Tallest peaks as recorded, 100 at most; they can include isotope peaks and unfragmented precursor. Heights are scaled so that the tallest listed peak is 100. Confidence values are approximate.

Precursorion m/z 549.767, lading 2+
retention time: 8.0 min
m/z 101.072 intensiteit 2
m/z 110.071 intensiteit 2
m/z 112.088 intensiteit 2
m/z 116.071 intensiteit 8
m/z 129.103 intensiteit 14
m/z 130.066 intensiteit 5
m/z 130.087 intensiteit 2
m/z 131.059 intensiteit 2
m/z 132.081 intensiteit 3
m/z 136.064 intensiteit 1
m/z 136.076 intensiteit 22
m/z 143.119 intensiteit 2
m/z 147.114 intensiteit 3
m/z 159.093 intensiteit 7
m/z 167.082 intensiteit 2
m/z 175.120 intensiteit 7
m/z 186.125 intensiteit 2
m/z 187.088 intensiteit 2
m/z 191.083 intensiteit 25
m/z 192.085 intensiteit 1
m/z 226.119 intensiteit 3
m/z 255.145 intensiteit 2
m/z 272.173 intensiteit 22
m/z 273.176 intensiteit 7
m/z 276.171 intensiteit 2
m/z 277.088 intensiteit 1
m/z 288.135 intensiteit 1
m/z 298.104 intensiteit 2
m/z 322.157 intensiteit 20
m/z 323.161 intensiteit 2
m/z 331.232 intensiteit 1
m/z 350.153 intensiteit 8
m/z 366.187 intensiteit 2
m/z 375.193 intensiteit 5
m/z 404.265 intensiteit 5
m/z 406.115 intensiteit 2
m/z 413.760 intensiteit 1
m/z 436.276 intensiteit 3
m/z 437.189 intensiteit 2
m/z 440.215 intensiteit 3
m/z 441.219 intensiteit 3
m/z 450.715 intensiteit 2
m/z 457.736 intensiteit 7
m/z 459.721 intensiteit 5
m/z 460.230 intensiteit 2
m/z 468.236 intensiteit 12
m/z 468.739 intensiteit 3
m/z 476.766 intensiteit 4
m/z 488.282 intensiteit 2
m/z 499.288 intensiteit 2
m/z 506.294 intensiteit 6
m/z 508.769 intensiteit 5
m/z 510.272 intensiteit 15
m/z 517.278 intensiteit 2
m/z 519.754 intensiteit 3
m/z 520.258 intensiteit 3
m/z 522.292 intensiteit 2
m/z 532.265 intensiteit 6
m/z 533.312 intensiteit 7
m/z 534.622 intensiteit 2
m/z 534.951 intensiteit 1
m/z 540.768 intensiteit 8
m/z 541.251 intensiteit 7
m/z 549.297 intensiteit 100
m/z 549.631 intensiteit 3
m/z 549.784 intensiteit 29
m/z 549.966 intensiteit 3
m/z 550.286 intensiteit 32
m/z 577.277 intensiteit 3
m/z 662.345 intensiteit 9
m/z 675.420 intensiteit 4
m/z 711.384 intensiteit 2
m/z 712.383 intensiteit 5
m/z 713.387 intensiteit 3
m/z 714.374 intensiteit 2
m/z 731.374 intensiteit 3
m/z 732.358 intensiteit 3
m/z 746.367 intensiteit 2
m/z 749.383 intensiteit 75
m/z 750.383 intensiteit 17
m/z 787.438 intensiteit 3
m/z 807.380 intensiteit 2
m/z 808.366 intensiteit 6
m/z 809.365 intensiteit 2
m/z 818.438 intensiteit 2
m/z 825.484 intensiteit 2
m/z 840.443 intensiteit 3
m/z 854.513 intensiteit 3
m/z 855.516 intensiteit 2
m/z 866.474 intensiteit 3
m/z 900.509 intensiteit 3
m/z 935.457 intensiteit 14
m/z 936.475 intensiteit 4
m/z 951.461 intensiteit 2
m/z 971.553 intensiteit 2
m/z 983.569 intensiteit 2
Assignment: YWSEEKTR [99%]
Mods: none
Formula: C49H71N13O16
Monoisotopic mass: 1097.5142 Da
Matched intensity: 37%
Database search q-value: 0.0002
Source protein: CRISPR-associated protein APE2256 (DEACI_0431, A0A8S0WQR9)
Species: Acididesulfobacillus acetoxydans
Observed mass: 1097.519 Da
Peak identities: y6 at 749.38 | immonium Y at 136.08 | a2 at 322.16 | y6 iso1 at 750.38 | y7 at 935.46 | y7++ at 468.24 | y5 at 662.35 | prec-H2O++ at 540.77 | b2 at 350.15 | y1 at 175.12 | immonium W at 159.09 | y4 at 533.31 | prec-NH3++ at 541.25 | y7-NH3++ at 459.72 | y6++ at 375.19 | y3 at 404.27 | y7++ iso1 at 468.74 | y6-H2O at 731.37 | y6-NH3 at 732.36 | y6-H2O++ at 366.19 | a2 iso1 at 323.16 | immonium R-NH3 at 112.09 | y2 at 276.17 | b3 at 437.19

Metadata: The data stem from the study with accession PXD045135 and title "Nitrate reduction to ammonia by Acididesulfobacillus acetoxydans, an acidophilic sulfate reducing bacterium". Sample: Acididesulfobacillus acetoxydans. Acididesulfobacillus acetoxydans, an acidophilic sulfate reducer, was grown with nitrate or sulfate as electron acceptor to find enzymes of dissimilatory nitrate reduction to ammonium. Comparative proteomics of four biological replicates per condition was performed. Experimental condition: strain: DSM 29876; material: cells; medium: anoxic basal medium with glycerol and yeast extract; time: mid-exponential phase; treatment: sulfate as electron acceptor (20 mM sulfate). Protease: trypsin. Spectra from Orbitrap Exploris 480, fragmentation method HCD.